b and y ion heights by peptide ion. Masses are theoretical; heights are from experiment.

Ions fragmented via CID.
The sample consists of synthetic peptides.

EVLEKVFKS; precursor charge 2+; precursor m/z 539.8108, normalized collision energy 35
229.118 <21> b2
381.213 <29> y3
425.755 <100> y7^2
471.245 <14> b4
475.289 <36> y8^2
480.282 <29> y4
599.340 <7> b5
608.377 <57> y5
698.408 <29> b6
737.419 <50> y6
850.503 <79> y7

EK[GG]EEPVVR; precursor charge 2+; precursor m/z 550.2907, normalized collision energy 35
175.119 <11> y1
274.187 <16> y2
315.640 <4> b4^2
372.188 <11> b2
373.256 <5> y3
463.235 <2> b7^2
470.309 <100> y4
485.769 <11> y7^2
501.230 <10> b3
599.351 <30> y5
630.273 <4> b4
727.326 <2> b5
728.394 <52> y6
826.394 <1> b6
925.463 <3> b7

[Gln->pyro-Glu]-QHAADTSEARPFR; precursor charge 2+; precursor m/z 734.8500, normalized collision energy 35
249.098 <22> b2
320.135 <26> b3
322.187 <1> y2
391.172 <14> b4
419.240 <27> y3
431.730 <1> y7^2
482.254 <100> y8^2
506.199 <53> b5
539.767 <7> y9^2
575.341 <5> y4
607.247 <7> b6
610.805 <5> y11^2
646.378 <35> y5
647.794 <12> b12^2
694.279 <2> b7
775.421 <2> y6
823.322 <9> b8
862.453 <3> y7
894.359 <4> b9
963.501 <46> y8
1050.460 <21> b10
1078.528 <2> y9
1294.581 <8> b12

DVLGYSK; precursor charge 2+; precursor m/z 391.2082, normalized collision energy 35
215.103 <41> b2
234.145 <2> y2
284.160 <2> y5^2
328.187 <12> b3
385.208 <1> b4
397.208 <1> y3
454.230 <25> y4
548.271 <1> b5
567.314 <100> y5

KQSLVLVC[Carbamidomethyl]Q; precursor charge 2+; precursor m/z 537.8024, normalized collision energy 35
307.107 <61> y2
384.753 <2> b7^2
406.175 <21> y3
457.277 <7> b4
464.768 <4> b8^2
519.260 <53> y4
556.345 <53> b5
618.328 <8> y5
669.429 <27> b6
731.412 <1> y6
768.498 <100> b7
818.444 <3> y7
928.528 <24> b8

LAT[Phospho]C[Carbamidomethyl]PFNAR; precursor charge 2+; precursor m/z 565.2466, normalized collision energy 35
175.119 <2> y1
185.128 <7> b2
246.156 <8> y2
302.664 <2> y5^2
360.199 <8> y3
366.142 <26> b3
382.679 <6> y6^2
473.186 <3> y7^2
507.267 <28> y4
508.705 <13> y8^2
526.173 <13> b4
604.320 <100> y5
764.351 <43> y6
884.337 <2> b7
945.365 <12> y7
1016.402 <2> y8

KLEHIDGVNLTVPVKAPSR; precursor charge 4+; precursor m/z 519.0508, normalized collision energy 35
175.119 <5> y1
215.624 <4> y4^2
242.186 <4> b2
246.138 <4> b6^3
279.672 <7> y5^2
311.190 <12> b5^2
329.206 <5> y6^2
356.557 <5> y10^3
359.204 <16> y3
368.703 <48> b6^2
371.229 <4> b3
377.732 <82> y7^2
394.572 <9> y11^3
397.214 <14> b7^2
407.559 <4> b11^3
427.266 <11> y8^2
427.594 <14> y12^3
430.241 <30> y4
440.582 <4> b12^3
446.748 <55> b8^2
472.933 <5> b13^3
477.790 <57> y9^2
484.944 <7> y14^3
503.769 <36> b9^2
505.956 <21> b14^3
508.288 <48> b4
534.332 <41> y10^2
548.654 <5> b15^3
558.336 <34> y5
560.311 <30> b10^2
568.325 <20> y16^3
572.333 <7> b16^3
591.354 <100> y11^2
604.684 <11> b17^3
610.835 <21> b11^2
611.339 <39> y17^3
621.372 <11> b5
633.695 <7> b18^3
640.888 <9> y12^2
649.034 <98> y18^3
657.404 <12> y6
660.370 <14> b12^2
669.399 <82> y13^2
708.896 <4> b13^2
726.912 <95> y14^2
736.399 <5> b6
754.457 <66> y7
758.430 <7> b14^2
783.454 <9> y15^2
793.420 <9> b7
851.984 <2> y16^2
853.525 <5> y8
892.489 <9> b8
954.573 <5> y9
1006.532 <2> b9

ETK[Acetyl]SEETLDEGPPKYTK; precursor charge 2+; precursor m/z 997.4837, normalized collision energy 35
401.203 <3> b3
411.224 <14> y3
480.730 <2> b8^2
517.761 <2> y9^2
538.243 <2> b9^2
539.319 <4> y4
574.303 <1> y10^2
617.278 <4> b5
624.827 <4> y11^2
631.275 <2> b11^2
636.372 <7> y5
679.802 <2> b12^2
728.328 <11> b13^2
733.424 <39> y6
746.320 <4> b6
753.870 <2> y13^2
790.446 <74> y7
792.375 <2> b14^2
797.386 <8> y14^2
847.368 <9> b7
873.907 <4> b15^2
882.439 <22> y15^2
919.488 <100> y8
924.431 <27> b16^2
932.962 <34> y16^2
960.452 <8> b8
1034.515 <46> y9
1075.479 <15> b9
1147.599 <25> y10
1204.522 <9> b10
1248.647 <39> y11
1261.543 <5> b11
1358.596 <1> b12
1377.690 <22> y12
1506.732 <11> y13
1583.744 <2> b14
1593.764 <18> y14
1746.807 <7> b15
1847.854 <4> b16